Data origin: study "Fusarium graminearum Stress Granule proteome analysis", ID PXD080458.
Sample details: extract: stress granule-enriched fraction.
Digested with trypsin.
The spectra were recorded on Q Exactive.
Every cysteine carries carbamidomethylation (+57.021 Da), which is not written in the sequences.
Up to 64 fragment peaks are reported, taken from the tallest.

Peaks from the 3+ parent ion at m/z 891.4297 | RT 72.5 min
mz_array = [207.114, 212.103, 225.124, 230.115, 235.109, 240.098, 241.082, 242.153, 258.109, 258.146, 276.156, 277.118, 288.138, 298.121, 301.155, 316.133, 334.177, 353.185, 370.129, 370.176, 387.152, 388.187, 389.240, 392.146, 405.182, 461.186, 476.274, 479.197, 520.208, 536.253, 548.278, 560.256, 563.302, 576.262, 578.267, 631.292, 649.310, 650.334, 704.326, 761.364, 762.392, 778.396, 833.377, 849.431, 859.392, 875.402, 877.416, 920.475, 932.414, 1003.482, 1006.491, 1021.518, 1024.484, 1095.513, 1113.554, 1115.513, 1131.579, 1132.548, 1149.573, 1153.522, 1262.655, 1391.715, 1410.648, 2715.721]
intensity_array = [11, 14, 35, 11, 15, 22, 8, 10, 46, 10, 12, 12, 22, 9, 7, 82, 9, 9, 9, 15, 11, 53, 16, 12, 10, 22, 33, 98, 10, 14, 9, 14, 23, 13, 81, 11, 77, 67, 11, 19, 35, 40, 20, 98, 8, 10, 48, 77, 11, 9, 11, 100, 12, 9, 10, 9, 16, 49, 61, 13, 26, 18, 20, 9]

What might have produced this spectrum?
- (ac)-LCYVALDFEQEIQTAAQSSSLEK (confidence 0.85)

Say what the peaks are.
- 212.103: QT-H2O internal
- 230.115: QT internal
- 240.098: EQ-H2O internal
- 242.153: IQ internal
- 258.109: EQ internal
- 258.146: y2-H2O
- 276.156: y2
- 277.118: FE internal
- 288.138: a2
- 298.121: b2-H2O
- 316.133: b2
- 334.177: YVA internal
- 387.152: EQE internal
- 389.240: y3
- 392.146: DFE internal
- 461.186: b3-H2O
- 476.274: y4
- 479.197: b3
- 520.208: DFEQ internal
- 560.256: b4-H2O
- 563.302: y5
- 578.267: b4
- 631.292: b5-H2O
- 649.310: b5
- 650.334: y6
- 761.364: y7-NH3
- 762.392: b6
- 778.396: y7
- 849.431: y8
- 859.392: b7-H2O
- 877.416: b7
- 920.475: y9
- 1003.482: y18-H2O(2+)
- 1021.518: y10
- 1024.484: b8
- 1131.579: y11-H2O
- 1132.548: y11-NH3
- 1149.573: y11
- 1153.522: b9
- 1262.655: y12
- 1391.715: y13
- 1410.648: b11

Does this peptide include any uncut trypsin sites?
No missed sites.